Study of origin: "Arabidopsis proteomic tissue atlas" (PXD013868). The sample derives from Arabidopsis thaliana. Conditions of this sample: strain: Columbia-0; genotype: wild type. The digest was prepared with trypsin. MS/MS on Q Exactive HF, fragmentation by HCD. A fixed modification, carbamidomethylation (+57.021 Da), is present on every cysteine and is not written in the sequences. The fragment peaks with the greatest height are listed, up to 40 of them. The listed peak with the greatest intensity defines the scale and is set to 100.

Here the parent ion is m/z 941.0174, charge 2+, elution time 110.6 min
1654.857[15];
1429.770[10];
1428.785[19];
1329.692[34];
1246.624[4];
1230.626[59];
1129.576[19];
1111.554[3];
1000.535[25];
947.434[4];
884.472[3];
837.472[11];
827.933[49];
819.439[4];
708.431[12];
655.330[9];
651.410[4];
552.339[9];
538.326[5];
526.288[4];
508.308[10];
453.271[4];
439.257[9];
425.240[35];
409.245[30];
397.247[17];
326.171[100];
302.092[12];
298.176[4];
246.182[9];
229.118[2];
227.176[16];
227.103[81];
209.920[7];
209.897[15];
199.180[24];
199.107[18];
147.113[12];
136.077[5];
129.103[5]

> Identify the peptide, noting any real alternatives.
ILPEVVTEYESLVYVK
Chance of being right: 99%
Lower-ranked matches: none

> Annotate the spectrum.
y1	147.113
y2	246.182
y3	409.245
y4	508.308
y6	708.431
y7	837.472
y8	1000.535
y9	1129.576
y10	1230.626
y11	1329.692
y14	1654.857
y14^2	827.933
y15^2	884.472
b2	227.176
b4	453.271
b5	552.339
b6	651.410
y1-H2O	129.103
a2	199.180
PE-CO internal	199.107
PE internal	227.103
EV internal	229.118
PEV internal	326.171
PEVV internal	425.240
LPEV internal	439.257
PEVVT internal	526.288
PEVVTE internal	655.330
Imm-Y	136.077

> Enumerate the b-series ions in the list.
b2, b4, b5 and b6.